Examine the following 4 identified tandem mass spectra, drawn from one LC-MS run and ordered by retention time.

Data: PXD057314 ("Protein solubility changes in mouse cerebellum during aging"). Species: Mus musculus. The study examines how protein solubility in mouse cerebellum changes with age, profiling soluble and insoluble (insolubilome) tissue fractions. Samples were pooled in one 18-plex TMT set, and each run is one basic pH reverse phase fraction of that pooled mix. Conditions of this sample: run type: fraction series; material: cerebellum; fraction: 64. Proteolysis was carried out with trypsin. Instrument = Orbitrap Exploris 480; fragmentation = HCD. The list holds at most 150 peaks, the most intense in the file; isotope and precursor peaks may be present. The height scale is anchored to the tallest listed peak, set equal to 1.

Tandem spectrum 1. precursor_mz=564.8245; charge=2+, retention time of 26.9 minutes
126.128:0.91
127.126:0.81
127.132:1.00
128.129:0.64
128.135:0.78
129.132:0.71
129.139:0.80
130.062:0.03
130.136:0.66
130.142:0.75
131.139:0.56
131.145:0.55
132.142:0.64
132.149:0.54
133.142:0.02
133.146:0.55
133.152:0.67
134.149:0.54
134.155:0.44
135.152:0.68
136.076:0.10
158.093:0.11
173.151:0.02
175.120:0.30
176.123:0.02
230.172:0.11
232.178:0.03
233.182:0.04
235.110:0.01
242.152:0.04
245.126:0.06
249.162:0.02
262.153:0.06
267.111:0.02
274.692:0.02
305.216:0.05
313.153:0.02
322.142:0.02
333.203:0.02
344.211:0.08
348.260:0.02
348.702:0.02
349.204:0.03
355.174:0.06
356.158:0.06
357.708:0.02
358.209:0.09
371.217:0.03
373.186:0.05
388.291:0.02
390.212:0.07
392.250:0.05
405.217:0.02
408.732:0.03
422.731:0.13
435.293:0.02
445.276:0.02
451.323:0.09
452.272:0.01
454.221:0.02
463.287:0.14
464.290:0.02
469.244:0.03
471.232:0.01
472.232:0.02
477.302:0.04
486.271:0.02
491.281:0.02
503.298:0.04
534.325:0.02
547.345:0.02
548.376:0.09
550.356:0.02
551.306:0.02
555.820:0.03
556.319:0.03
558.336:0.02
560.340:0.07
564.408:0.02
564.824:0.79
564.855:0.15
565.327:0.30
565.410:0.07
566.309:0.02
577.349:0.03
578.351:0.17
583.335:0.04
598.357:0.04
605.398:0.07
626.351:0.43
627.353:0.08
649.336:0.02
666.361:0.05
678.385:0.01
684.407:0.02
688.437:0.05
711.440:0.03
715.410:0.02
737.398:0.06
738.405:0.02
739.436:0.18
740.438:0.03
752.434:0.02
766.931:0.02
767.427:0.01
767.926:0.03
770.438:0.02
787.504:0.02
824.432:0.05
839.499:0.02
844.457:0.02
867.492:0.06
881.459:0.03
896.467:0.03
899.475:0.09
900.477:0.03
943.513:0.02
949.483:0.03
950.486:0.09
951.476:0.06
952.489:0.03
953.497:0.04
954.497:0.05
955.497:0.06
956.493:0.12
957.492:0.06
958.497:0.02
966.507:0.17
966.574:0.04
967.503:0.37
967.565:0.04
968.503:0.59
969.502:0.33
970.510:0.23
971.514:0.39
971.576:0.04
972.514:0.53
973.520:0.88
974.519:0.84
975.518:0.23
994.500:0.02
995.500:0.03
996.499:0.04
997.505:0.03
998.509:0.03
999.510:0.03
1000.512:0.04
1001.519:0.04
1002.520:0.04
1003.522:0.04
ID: [TMTpro]-SAYIQSR
Certainty: 0.99
Could also be: none
Molecular formula: C43[13C]7H82N12[15N]2O15 | Calculated mass: 1127.6260 Da | Intensity explained: 66% | Residues the ladder does not order: none
Ions assigned: 126.128 [tag reporter], 127.126 [tag reporter], 127.132 [tag reporter], 128.129 [tag reporter], 128.135 [tag reporter], 129.132 [tag reporter], 129.139 [tag reporter], 130.136 [tag reporter], 130.142 [tag reporter], 131.139 [tag reporter], 131.145 [tag reporter], 132.142 [tag reporter], 132.149 [tag reporter], 133.142 [tag reporter], 133.146 [tag reporter], 133.152 [tag reporter], 134.149 [tag reporter], 134.155 [tag reporter], 135.152 [tag reporter], 136.076 [immonium Y], 158.093 [y1-NH3], 175.120 [y1], 176.123 [y1 isotope], 245.126 [y2-NH3], 262.153 [y2], 305.216 [whole tag], 373.186 [y3-NH3], 390.212 [y3], 392.250 [b1], 405.217 [internal-YIQ], 435.293 [a2], 445.276 [b2-H2O], 463.287 [b2], 464.290 [b2 isotope], 486.271 [y4-NH3], 503.298 [y4], 555.820 [precursor-H2O²⁺], 556.319 [precursor-H2O²⁺ isotope], 564.824 [precursor²⁺], 565.327 [precursor²⁺ isotope], 598.357 [a3], 626.351 [b3], 627.353 [b3 isotope], 649.336 [y5-NH3], 666.361 [y5], 711.440 [a4], 737.398 [y6], 738.405 [y6 isotope], 739.436 [b4], 740.438 [b4 isotope], 839.499 [a5], 867.492 [b5]
Further peaks fit a co-eluting peptide: [TMTpro]-ATTHEVM[Oxidation]GPK[TMTpro] (3+), giving 451.323 [y1], 477.302 [b2], 548.376 [y2], 578.351 [b3], 605.398 [y3], 715.410 [b4], 752.434 [y4], 844.457 [b5]

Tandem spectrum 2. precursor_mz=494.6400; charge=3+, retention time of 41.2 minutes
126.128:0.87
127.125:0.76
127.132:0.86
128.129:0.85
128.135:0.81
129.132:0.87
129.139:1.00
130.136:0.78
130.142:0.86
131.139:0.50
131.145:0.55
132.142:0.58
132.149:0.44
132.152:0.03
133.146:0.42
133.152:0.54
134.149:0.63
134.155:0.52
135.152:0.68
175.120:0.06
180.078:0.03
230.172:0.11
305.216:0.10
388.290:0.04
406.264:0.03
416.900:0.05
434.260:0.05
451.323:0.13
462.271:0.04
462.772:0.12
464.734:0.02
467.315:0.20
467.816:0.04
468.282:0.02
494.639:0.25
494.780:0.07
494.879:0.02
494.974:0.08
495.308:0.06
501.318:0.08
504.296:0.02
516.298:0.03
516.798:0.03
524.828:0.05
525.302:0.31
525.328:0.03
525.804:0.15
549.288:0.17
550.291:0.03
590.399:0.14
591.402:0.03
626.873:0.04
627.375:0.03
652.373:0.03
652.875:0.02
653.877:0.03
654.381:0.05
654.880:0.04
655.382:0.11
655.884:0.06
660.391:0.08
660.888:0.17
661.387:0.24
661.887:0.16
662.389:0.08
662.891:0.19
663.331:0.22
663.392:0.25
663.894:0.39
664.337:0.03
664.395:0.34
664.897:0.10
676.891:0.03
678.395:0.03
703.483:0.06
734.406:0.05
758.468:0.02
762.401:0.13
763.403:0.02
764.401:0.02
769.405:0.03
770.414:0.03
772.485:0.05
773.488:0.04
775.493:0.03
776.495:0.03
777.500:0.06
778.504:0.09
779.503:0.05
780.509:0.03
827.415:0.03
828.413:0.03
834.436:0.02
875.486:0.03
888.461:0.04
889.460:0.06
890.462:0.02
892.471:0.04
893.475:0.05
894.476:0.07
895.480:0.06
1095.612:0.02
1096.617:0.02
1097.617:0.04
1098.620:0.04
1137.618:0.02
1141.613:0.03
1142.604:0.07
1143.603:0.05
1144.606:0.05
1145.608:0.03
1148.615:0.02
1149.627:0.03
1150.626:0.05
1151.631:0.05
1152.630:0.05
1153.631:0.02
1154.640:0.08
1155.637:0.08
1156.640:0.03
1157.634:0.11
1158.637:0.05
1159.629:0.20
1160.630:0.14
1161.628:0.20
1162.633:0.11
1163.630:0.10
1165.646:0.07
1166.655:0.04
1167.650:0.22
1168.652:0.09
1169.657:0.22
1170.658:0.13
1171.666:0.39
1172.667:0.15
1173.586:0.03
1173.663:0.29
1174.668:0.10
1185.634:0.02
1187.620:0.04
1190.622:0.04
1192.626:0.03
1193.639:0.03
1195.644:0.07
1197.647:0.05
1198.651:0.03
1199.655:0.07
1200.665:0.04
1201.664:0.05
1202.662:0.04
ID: [TMTpro]-EDNVIRK[TMTpro]
Certainty: 0.99
Could also be: none
Molecular formula: C52[13C]14H114N14[15N]4O19 | Calculated mass: 1480.8859 Da | Intensity explained: 63% | Residues the ladder does not order: none
Ions assigned: 126.128 [tag reporter], 127.125 [tag reporter], 127.132 [tag reporter], 128.129 [tag reporter], 128.135 [tag reporter], 129.132 [tag reporter], 129.139 [tag reporter], 130.136 [tag reporter], 130.142 [tag reporter], 131.139 [tag reporter], 131.145 [tag reporter], 132.142 [tag reporter], 132.149 [tag reporter], 132.152 [tag reporter], 133.146 [tag reporter], 133.152 [tag reporter], 134.149 [tag reporter], 134.155 [tag reporter], 135.152 [tag reporter], 305.216 [whole tag], 406.264 [a1], 434.260 [b1], 451.323 [y1], 467.315 [y5²⁺], 467.816 [y5²⁺ isotope], 494.639 [precursor³⁺], 494.974 [precursor³⁺ isotope], 495.308 [precursor³⁺ 2nd isotope], 516.298 [b6²⁺], 516.798 [b6²⁺ isotope], 524.828 [y6²⁺], 525.328 [y6²⁺ isotope], 549.288 [b2], 550.291 [b2 isotope], 590.399 [y2-NH3], 591.402 [y2-NH3 isotope], 663.331 [b3], 664.337 [b3 isotope], 703.483 [y3-NH3], 734.406 [a4], 762.401 [b4], 763.403 [b4 isotope], 875.486 [b5]

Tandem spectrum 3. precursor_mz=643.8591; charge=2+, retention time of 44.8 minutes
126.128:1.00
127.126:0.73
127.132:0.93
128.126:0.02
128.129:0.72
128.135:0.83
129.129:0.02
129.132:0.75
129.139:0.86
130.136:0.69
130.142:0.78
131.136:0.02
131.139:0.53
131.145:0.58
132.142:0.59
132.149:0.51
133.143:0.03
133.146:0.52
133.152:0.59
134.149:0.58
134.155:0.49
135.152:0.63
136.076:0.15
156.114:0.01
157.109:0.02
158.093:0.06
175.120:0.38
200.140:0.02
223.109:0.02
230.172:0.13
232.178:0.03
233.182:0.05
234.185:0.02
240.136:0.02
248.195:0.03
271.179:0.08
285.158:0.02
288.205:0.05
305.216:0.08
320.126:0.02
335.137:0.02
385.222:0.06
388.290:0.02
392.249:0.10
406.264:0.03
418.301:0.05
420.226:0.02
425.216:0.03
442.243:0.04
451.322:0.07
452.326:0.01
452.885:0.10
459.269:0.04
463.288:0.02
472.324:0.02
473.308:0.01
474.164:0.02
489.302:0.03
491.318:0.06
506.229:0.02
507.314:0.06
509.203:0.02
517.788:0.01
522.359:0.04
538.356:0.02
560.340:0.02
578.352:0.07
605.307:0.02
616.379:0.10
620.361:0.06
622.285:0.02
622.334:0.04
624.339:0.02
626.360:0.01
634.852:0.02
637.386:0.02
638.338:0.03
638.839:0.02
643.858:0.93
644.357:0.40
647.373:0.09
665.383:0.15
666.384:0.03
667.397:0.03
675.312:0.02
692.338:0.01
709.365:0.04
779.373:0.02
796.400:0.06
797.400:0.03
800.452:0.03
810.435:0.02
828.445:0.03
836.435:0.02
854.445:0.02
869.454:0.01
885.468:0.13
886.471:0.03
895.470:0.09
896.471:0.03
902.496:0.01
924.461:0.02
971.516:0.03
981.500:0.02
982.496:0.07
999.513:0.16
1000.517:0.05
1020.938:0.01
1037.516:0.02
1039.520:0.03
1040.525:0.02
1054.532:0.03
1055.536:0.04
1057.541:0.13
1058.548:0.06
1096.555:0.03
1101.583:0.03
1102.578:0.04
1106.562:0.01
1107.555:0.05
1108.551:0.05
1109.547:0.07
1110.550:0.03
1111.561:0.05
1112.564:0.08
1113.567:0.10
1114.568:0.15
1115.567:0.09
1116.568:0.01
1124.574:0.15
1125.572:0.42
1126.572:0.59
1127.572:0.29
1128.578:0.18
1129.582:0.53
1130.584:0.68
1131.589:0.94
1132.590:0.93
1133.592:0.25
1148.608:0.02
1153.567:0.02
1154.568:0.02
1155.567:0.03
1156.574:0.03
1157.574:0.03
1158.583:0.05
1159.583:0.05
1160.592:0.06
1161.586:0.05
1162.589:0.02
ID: [TMTpro]-SVSSYGNIR
Certainty: 0.99
Could also be: none
Molecular formula: C49[13C]7H92N14[15N]2O18 | Calculated mass: 1285.6951 Da | Intensity explained: 67% | Residues the ladder does not order: none
Ions assigned: 126.128 [tag reporter], 127.126 [tag reporter], 127.132 [tag reporter], 128.126 [tag reporter], 128.129 [tag reporter], 128.135 [tag reporter], 129.129 [tag reporter], 129.132 [tag reporter], 129.139 [tag reporter], 130.136 [tag reporter], 130.142 [tag reporter], 131.136 [tag reporter], 131.139 [tag reporter], 131.145 [tag reporter], 132.142 [tag reporter], 132.149 [tag reporter], 133.143 [tag reporter], 133.146 [tag reporter], 133.152 [tag reporter], 134.149 [tag reporter], 134.155 [tag reporter], 135.152 [tag reporter], 136.076 [immonium Y], 157.109 [y1-H2O], 158.093 [y1-NH3], 175.120 [y1], 271.179 [y2-NH3], 285.158 [internal-GNI], 288.205 [y2], 305.216 [whole tag], 335.137 [internal-YGN], 385.222 [y3-NH3], 392.249 [b1], 442.243 [y4-NH3], 459.269 [y4], 473.308 [b2-H2O], 491.318 [b2], 560.340 [b3-H2O], 578.352 [b3], 605.307 [y5-NH3], 622.334 [y5], 634.852 [precursor-H2O²⁺], 637.386 [a4], 643.858 [precursor²⁺], 644.357 [precursor²⁺ isotope], 647.373 [b4-H2O], 665.383 [b4], 666.384 [b4 isotope], 692.338 [y6-NH3], 709.365 [y6], 779.373 [y7-NH3], 796.400 [y7], 797.400 [y7 isotope], 800.452 [a5], 810.435 [b5-H2O], 828.445 [b5], 885.468 [b6], 886.471 [b6 isotope], 895.470 [y8], 896.471 [y8 isotope], 971.516 [a7], 981.500 [b7-H2O], 999.513 [b7], 1000.517 [b7 isotope]

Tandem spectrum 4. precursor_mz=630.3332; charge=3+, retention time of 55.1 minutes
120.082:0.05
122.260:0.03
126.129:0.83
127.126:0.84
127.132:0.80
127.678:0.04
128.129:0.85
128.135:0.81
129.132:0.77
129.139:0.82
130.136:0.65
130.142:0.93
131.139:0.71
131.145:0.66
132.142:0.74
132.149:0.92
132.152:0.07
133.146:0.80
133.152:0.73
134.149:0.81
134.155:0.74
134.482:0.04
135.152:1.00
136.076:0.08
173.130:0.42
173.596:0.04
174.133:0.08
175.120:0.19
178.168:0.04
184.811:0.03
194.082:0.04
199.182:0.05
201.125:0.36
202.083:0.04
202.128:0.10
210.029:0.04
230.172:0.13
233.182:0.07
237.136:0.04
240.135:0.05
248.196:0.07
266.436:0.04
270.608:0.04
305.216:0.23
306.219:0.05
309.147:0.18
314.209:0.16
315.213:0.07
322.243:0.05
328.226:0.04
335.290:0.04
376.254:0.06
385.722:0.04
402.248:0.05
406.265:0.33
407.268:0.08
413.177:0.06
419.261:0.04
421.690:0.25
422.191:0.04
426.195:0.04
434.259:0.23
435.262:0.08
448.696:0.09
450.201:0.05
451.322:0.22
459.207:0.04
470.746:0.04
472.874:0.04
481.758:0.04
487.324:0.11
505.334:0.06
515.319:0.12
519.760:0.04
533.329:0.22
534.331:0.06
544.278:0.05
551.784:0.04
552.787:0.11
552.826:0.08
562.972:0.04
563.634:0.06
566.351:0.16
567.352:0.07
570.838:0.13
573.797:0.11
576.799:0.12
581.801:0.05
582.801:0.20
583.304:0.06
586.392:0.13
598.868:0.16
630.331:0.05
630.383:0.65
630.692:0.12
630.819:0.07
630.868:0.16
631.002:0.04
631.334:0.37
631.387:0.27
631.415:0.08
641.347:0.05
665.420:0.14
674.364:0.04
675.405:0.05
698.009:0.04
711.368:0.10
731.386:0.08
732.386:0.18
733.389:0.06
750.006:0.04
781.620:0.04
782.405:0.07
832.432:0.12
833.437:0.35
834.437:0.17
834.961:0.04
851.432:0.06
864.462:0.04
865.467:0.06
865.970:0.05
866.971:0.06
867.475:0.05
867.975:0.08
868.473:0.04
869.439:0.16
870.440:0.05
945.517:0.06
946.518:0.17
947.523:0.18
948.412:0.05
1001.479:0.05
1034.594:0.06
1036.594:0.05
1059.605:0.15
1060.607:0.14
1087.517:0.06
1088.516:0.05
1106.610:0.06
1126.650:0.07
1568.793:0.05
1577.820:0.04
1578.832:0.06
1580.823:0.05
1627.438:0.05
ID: [TMTpro]-NYEASMSHVDK[TMTpro]
Certainty: 0.90
Could also be: none
Molecular formula: C69[13C]14H131N17[15N]4O26S | Calculated mass: 1887.9646 Da | Intensity explained: 60% | Residues the ladder does not order: Y2-E3, M6-S7
Ions assigned: 126.129 [tag reporter], 127.126 [tag reporter], 127.132 [tag reporter], 128.129 [tag reporter], 128.135 [tag reporter], 129.132 [tag reporter], 129.139 [tag reporter], 130.136 [tag reporter], 130.142 [tag reporter], 131.139 [tag reporter], 131.145 [tag reporter], 132.142 [tag reporter], 132.149 [tag reporter], 132.152 [tag reporter], 133.146 [tag reporter], 133.152 [tag reporter], 134.149 [tag reporter], 134.155 [tag reporter], 135.152 [tag reporter], 136.076 [immonium Y], 305.216 [whole tag], 306.219 [whole tag isotope], 419.261 [b1], 451.322 [y1], 566.351 [y2], 567.352 [y2 isotope], 630.331 [precursor³⁺], 665.420 [y3], 711.368 [b3], 782.405 [b4], 851.432 [b5-H2O], 869.439 [b5], 870.440 [b5 isotope], 1087.517 [b7], 1088.516 [b7 isotope]